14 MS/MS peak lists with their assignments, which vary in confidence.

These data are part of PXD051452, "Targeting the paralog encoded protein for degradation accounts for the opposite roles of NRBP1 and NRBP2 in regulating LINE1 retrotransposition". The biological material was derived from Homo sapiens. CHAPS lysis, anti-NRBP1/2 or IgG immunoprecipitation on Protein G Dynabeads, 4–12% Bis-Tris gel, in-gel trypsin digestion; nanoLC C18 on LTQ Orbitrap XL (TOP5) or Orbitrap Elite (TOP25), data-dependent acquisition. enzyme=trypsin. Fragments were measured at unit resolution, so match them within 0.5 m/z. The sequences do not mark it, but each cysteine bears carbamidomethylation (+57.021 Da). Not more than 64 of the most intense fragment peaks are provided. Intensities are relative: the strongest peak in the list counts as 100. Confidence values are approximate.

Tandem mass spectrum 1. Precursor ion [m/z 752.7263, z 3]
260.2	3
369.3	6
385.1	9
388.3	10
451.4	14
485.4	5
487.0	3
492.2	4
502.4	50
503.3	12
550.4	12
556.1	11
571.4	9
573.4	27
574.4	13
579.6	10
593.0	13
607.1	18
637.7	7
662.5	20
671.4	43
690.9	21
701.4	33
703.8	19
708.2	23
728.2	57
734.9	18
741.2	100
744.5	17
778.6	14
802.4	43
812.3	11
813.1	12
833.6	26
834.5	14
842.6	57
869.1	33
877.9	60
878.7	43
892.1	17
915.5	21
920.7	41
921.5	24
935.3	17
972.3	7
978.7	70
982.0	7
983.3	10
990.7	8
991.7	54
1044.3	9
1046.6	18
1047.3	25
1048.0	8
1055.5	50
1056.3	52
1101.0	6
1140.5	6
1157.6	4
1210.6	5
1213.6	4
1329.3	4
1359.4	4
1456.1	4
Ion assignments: {"877.9": "b16++", "728.2": "b13++", "842.6": "b15++", "991.7": "b18++", "1055.5": "b19++", "502.4": "y4+", "802.4": "y7+", "671.4": "b12++", "701.4": "y6+", "869.1": "b16-H2O++", "573.4": "y5+", "833.6": "b15-H2O++", "915.5": "y8+", "662.5": "b12-H2O++ or b6+", "607.1": "b11++", "1046.6": "b19-H2O++", "935.3": "b17++", "778.6": "b14++", "574.4": "y5+ iso1", "503.3": "y4+ iso1", "550.4": "b10++", "388.3": "y3+", "579.6": "y10++", "972.3": "y17++", "485.4": "y4-NH3+", "1157.6": "y10+"}
Peptide: LSLSNM(+15.99)HTAQLELTQANLQK
Confidence in the match: high, 99%
Other candidates: none
PTMs: oxidation on M6; Error: -0.4 ppm; Explained intensity: 52%

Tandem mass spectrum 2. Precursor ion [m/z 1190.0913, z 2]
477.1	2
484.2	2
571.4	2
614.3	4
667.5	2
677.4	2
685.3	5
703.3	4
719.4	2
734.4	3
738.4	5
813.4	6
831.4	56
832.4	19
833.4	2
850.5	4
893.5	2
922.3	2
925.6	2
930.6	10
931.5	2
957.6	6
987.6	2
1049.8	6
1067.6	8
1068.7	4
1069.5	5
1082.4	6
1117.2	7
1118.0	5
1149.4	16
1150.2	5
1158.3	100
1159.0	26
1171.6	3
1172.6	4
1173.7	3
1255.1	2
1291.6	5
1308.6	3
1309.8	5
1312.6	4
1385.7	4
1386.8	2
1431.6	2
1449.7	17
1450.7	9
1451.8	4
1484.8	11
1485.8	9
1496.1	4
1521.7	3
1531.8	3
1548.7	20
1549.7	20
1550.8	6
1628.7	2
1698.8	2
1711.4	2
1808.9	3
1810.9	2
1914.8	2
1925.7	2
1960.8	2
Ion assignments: {"831.4": "y7+", "1548.7": "b15+", "1549.7": "b15+ iso1", "832.4": "y7+ iso1", "1449.7": "b14+", "930.6": "y8+", "1450.7": "b14+ iso1", "1067.6": "y9+", "957.6": "y17++", "813.4": "y7-H2O+", "1291.6": "y11-NH3+", "738.4": "b8+", "1068.7": "y9+ iso1", "1312.6": "b13+", "1308.6": "y11+", "1531.8": "b15-NH3+", "1171.6": "a12+", "734.4": "y6+", "484.2": "y4+", "571.4": "y5+", "931.5": "y8+ iso1"}
Peptide: (-17.03)-QIGAISQGM(+15.99)SVQLHVPYSEHAK
Confidence in the match: high, 99%
Other candidates: none
PTMs: cyclisation to pyroglutamate on the N-terminus and oxidation on M9; Error: -0.4 ppm; Explained intensity: 42%

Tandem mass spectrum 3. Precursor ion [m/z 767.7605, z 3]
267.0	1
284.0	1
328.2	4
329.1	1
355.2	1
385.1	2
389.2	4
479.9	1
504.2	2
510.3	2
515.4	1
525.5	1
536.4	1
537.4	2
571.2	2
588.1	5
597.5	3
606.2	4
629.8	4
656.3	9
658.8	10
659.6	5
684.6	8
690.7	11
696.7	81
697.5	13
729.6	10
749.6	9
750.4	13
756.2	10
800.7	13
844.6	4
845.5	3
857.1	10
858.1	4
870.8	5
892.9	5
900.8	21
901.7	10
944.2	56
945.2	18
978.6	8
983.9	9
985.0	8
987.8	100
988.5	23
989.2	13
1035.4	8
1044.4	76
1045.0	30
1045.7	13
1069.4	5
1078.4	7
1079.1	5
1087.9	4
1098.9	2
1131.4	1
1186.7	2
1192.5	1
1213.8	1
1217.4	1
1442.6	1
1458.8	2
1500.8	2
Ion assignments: {"987.8": "y17++", "696.7": "y18+++", "1044.4": "y18++", "944.2": "y16++", "900.8": "y15++ or b16++", "800.7": "y13++", "729.6": "b13++ or y19+++", "658.8": "y17+++", "857.1": "y14++", "978.6": "y17-H2O++", "1035.4": "y18-H2O++ or y18-NH3++", "1078.4": "b19++", "844.6": "y7+", "389.2": "y3+", "629.8": "y16+++", "328.2": "b3+", "845.5": "y7+ iso1", "597.5": "y5-H2O+", "1213.8": "y10+"}
Peptide: DVLSSSLEEQKQLTQLINKK
Confidence in the match: high, 99%
Other candidates: none
PTMs: none; Error: +0.4 ppm; Explained intensity: 61%

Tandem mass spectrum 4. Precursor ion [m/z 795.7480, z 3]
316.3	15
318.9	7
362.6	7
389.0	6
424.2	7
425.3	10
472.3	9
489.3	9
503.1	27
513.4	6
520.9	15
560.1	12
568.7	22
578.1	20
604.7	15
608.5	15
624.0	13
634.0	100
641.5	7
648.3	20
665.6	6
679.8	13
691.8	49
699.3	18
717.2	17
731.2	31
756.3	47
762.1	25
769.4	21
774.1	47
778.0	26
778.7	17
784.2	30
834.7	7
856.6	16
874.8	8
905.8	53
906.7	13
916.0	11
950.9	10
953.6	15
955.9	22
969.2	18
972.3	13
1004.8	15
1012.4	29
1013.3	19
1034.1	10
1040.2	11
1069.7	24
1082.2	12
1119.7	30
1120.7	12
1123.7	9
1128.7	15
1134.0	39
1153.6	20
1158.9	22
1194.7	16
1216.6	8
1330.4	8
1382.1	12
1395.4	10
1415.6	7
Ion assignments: {"634.0": "y12++", "503.1": "b10++", "955.9": "b20++", "648.3": "y6+", "1004.8": "b10+", "560.1": "b12++ or y5-NH3+", "834.7": "b8+"}
Peptide: KSTVGTLFAVGGMDSTKGATSIEK
Confidence in the match: fairly high, 90%
Other candidates: none
PTMs: none; Error: -1.5 ppm; Explained intensity: 17%

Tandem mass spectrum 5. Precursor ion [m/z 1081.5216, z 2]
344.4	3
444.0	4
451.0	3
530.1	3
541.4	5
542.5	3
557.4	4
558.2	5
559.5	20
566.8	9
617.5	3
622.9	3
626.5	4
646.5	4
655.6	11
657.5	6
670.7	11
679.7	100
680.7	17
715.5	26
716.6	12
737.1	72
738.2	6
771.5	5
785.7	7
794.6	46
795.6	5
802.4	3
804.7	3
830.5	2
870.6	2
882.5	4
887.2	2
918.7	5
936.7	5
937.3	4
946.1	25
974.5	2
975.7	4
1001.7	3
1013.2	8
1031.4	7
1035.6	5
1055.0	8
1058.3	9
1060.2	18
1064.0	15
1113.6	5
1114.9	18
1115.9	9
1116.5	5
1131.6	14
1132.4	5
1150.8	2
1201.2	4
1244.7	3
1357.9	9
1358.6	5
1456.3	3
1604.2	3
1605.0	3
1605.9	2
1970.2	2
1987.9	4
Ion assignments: {"679.7": "y12++", "737.1": "y13++", "794.6": "y14++", "715.5": "y6+", "946.1": "y17++", "559.5": "y5+", "1131.6": "y10+", "716.6": "y6+ iso1", "670.7": "y12-H2O++", "566.8": "y10++", "1357.9": "y12+", "1031.4": "b10+", "541.4": "y5-H2O+", "1113.6": "y10-H2O+", "1987.9": "b19+", "622.9": "y11++", "1244.7": "y11+", "870.6": "y8-NH3+", "830.5": "y7+"}
Peptide: AAETSDDDLIPFGDRPTVSR
Confidence in the match: high, 99%
Other candidates: none
PTMs: none; Error: -0.0 ppm; Explained intensity: 60%

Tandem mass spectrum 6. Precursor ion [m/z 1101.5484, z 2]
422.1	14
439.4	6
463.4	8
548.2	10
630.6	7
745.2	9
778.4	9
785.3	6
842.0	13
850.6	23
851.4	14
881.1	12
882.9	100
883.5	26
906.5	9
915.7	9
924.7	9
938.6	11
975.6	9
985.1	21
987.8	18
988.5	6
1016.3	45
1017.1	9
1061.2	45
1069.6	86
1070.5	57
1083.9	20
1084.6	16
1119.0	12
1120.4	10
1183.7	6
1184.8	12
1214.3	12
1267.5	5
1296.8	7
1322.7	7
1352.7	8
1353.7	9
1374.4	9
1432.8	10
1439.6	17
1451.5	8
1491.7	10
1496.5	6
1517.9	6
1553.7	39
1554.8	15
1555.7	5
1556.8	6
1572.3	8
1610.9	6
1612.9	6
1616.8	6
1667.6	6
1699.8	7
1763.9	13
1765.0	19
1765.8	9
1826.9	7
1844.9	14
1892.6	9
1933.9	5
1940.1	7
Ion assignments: {"882.9": "y17++", "1016.3": "y20++", "1553.7": "y15+", "850.6": "b10+", "987.8": "y19++", "1439.6": "y13+", "422.1": "b5-NH3+", "1763.9": "y17+", "906.5": "y8+", "745.2": "b9-H2O+", "1352.7": "y12+", "1296.8": "b14+", "1826.9": "b19-NH3+", "1940.1": "b20-NH3+", "630.6": "y6+", "439.4": "b5+"}
Peptide: GNGPLPLGGSGLM(+15.99)EEM(+15.99)SALLAR
Confidence in the match: fairly high, 90%
Other candidates: none
PTMs: oxidation on M13 and oxidation on M16; Error: +0.1 ppm; Explained intensity: 34%

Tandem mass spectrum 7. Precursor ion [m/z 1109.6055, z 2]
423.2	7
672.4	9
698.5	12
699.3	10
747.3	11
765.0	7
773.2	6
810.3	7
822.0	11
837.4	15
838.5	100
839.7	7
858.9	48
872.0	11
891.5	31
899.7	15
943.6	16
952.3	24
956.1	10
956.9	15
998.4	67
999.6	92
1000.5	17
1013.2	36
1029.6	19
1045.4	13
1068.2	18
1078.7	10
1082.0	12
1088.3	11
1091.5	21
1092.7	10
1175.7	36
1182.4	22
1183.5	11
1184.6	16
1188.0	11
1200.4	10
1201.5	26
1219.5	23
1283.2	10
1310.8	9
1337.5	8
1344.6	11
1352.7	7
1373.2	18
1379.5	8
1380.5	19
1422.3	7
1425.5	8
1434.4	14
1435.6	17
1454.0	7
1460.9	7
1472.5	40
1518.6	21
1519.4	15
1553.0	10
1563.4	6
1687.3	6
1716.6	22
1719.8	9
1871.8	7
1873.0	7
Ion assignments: {"838.5": "y8+", "858.9": "y16++", "1472.5": "y14+", "1175.7": "y11+", "1716.6": "y16+", "1380.5": "b13+", "1088.3": "y10+", "1873.0": "b18+ iso1", "839.7": "y8+ iso1", "1871.8": "b18+", "810.3": "y15++", "1352.7": "a13+"}
Peptide: LLSTSPM(+15.99)PTVSSYPPLAISLK
Confidence in the match: fairly high, 90%
Other candidates: none
PTMs: oxidation on M7; Error: -0.1 ppm; Explained intensity: 27%

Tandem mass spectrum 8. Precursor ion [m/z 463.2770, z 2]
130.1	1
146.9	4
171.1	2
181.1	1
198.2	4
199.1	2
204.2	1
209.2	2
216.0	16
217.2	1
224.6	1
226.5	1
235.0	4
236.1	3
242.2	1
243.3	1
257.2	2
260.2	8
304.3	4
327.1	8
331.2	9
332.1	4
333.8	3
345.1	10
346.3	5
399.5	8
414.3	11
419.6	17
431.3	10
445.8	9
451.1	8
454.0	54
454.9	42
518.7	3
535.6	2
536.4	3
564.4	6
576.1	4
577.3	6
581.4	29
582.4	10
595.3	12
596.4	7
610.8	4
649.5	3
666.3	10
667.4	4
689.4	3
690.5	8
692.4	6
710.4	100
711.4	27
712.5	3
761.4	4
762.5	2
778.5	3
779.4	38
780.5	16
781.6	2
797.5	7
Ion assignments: {"710.4": "y6+", "454.0": "precursor-H2O++", "779.4": "b7+", "581.4": "y5+", "711.4": "y6+ iso1", "780.5": "b7+ iso1", "216.0": "b2+", "595.3": "b5+", "666.3": "b6+", "345.1": "b3+", "582.4": "y5+ iso1", "331.2": "y3+", "260.2": "y2+", "327.1": "b3-H2O+", "564.4": "y5-NH3+", "692.4": "y6-H2O+", "577.3": "b5-H2O+", "761.4": "b7-H2O+", "667.4": "b6+ iso1", "198.2": "b2-H2O+", "242.2": "y2-H2O+"}
Peptide: SKELHAIK
Confidence in the match: high, 99%
Other candidates: none
PTMs: none; Error: +0.2 ppm; Explained intensity: 65%

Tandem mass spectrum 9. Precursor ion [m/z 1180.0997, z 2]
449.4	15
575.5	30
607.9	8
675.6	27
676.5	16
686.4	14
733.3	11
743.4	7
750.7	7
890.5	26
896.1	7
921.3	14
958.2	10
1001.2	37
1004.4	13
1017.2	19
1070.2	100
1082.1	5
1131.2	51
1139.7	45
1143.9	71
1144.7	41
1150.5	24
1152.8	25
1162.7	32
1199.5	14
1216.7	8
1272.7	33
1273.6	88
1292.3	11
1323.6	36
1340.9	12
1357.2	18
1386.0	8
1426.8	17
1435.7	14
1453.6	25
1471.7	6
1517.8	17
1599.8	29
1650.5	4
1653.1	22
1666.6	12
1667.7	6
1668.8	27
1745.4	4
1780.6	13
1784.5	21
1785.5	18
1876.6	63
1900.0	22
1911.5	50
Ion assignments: {"1143.9": "y11+", "1144.7": "y11+ iso1", "1272.7": "y12+", "575.5": "b5+", "675.6": "y6+", "1453.6": "b14-H2O+", "1900.0": "y18+", "449.4": "y4+", "1199.5": "b11-NH3+", "1666.6": "b16-H2O+", "1216.7": "b11+", "1386.0": "y13+", "750.7": "y14++", "1471.7": "b14+"}
Peptide: QALM(+15.99)DNGNNLEAALNVLLTSNK
Confidence in the match: fairly high, 90%
Other candidates: none
PTMs: oxidation on M4; Error: -0.0 ppm; Explained intensity: 26%

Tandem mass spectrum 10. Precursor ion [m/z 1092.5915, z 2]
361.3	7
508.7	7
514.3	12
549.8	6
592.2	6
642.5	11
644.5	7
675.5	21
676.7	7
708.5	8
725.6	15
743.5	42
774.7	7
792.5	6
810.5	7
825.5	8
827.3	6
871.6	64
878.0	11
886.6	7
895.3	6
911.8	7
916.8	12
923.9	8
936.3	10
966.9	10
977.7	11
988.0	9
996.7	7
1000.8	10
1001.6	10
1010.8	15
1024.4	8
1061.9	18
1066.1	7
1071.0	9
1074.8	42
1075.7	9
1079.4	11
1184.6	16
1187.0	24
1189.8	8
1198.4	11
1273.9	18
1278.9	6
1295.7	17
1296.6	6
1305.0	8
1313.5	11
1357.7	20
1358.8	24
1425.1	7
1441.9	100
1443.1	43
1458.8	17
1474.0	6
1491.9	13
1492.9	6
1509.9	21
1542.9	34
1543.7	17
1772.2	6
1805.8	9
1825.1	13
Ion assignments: {"1509.9": "b15+", "675.5": "y7+", "1825.1": "y19-H2O+", "1491.9": "b15-H2O+", "916.8": "y10+", "977.7": "y20-H2O++", "676.7": "y7+ iso1", "361.3": "y3+", "774.7": "y8+"}
Peptide: (+42.01)-AVELTQTPASVEAAVGGTVTIK
Confidence in the match: low, 50%
Other candidates: AVELTQTPASVEAAVGGTVTIK(+42.01) - very low, 5%; something else - low, 45%

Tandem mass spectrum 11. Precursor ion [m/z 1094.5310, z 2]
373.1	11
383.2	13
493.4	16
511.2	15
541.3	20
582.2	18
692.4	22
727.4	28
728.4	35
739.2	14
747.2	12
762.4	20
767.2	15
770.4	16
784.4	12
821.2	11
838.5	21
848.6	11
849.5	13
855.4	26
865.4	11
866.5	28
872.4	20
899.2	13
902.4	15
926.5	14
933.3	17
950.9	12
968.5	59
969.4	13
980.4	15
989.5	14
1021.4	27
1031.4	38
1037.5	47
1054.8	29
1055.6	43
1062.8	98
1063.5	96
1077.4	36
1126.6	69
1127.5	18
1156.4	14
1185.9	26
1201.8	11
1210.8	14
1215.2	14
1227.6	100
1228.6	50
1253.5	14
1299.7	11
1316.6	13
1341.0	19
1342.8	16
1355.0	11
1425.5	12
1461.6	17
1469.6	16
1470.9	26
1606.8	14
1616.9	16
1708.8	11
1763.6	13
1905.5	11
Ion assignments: {"1227.6": "y11+", "1062.8": "b9+", "1126.6": "y10+", "968.5": "y8+", "1228.6": "y11+ iso1", "727.4": "y6+", "855.4": "y7+", "838.5": "y7-NH3+", "1341.0": "y12+", "1127.5": "y10+ iso1", "1461.6": "b13+", "933.3": "a8+", "493.4": "y4-H2O+", "1469.6": "y13+", "1616.9": "y14+", "511.2": "y4+", "1316.6": "b12-NH3+", "969.4": "y8+ iso1", "383.2": "y3+", "848.6": "b7+"}
Peptide: LTNENM(+15.99)EITSALQSEQHVK
Confidence in the match: high, 99%
Other candidates: none
PTMs: oxidation on M6; Error: -0.1 ppm; Explained intensity: 41%

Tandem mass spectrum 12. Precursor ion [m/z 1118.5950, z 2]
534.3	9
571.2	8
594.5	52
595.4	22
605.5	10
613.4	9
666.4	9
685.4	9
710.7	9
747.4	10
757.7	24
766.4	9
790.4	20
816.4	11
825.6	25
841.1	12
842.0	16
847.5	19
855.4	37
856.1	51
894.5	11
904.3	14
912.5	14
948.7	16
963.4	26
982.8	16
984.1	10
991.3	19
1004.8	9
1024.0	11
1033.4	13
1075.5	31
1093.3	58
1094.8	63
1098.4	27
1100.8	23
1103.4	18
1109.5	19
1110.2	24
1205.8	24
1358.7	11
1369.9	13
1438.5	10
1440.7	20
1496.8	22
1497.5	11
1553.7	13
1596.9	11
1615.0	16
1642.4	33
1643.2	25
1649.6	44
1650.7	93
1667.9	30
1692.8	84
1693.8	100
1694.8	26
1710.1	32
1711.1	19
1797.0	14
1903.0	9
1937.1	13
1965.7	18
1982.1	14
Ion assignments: {"1093.3": "y12+", "594.5": "y6+", "855.4": "y18++", "1710.1": "y18+", "1205.8": "y13-NH3+", "757.7": "y16++", "1496.8": "y16-NH3+", "595.4": "y6+ iso1", "991.3": "y21++", "1711.1": "y18+ iso1", "948.7": "y10-NH3+", "1615.0": "a18+", "1797.0": "b20+", "1369.9": "y14+", "894.5": "y9+"}
Peptide: AAIASIPVGSFEAGASGRPGPAPR
Confidence in the match: fairly high, 90%
Other candidates: none
PTMs: none; Error: -0.3 ppm; Explained intensity: 25%

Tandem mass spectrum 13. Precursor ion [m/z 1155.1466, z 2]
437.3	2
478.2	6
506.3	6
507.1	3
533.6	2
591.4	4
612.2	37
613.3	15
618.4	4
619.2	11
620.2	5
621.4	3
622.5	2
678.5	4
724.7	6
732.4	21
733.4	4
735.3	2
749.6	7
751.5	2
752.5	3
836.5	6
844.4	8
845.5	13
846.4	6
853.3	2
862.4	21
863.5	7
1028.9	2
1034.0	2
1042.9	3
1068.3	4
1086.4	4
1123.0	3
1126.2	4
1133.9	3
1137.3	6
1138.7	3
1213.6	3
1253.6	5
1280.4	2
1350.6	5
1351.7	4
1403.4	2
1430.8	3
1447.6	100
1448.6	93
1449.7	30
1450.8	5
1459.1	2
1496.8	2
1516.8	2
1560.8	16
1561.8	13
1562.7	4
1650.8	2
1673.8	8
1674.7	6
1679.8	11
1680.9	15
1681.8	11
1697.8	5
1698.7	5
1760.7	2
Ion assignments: {"1447.6": "y15+", "1448.6": "y15+ iso1", "612.2": "y6+", "732.4": "b7-NH3+", "862.4": "b8+", "1560.8": "y16+", "1680.9": "b17-NH3+", "613.3": "y6+ iso1", "1561.8": "y16+ iso1", "845.5": "b8-NH3+", "619.2": "b6-NH3+", "1681.8": "b17-NH3+ iso1", "1679.8": "b17-H2O+", "1673.8": "y17+", "844.4": "b8-H2O+", "863.5": "b8+ iso1", "1674.7": "y17+ iso1", "846.4": "b8-NH3+ iso1", "1697.8": "b17+", "620.2": "b6-NH3+ iso1", "1698.7": "b17+ iso1", "1350.6": "y14+", "1351.7": "y14+ iso1", "733.4": "b7-NH3+ iso1"}
Peptide: QPSPLLLLPPPAGLTSDPGPSVR
Confidence in the match: fairly high, 90%
Other candidates: none
PTMs: none; Error: -0.2 ppm; Explained intensity: 73%

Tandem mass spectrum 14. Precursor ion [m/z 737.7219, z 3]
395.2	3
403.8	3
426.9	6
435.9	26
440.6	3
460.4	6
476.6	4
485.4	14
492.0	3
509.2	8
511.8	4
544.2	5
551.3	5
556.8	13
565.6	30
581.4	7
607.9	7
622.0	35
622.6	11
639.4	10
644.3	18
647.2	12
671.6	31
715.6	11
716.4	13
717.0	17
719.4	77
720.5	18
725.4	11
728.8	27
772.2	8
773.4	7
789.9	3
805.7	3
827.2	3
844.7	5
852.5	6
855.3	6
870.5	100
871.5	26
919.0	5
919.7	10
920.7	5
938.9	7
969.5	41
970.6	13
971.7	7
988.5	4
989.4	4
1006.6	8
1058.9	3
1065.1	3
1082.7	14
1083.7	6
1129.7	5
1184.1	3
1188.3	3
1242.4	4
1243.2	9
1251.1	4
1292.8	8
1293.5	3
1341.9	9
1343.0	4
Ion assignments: {"870.5": "y7+", "969.5": "y8+", "622.0": "b11++", "671.6": "b12++", "565.6": "b10++", "871.5": "y7+ iso1", "435.9": "y7++", "1082.7": "y9+", "485.4": "y8++", "970.6": "y8+ iso1", "647.2": "y11++", "715.6": "b6+", "919.7": "b8+", "1341.9": "b12+", "509.2": "b9++", "1292.8": "y11+", "1083.7": "y9+ iso1", "852.5": "y7-H2O+", "460.4": "b8++", "1129.7": "b10+", "920.7": "b8+ iso1", "1343.0": "b12+ iso1"}
Peptide: NRPSLFGM(+15.99)PLIVPCTVHTR
Confidence in the match: high, 99%
Other candidates: none
PTMs: oxidation on M8; Error: -0.6 ppm; Explained intensity: 53%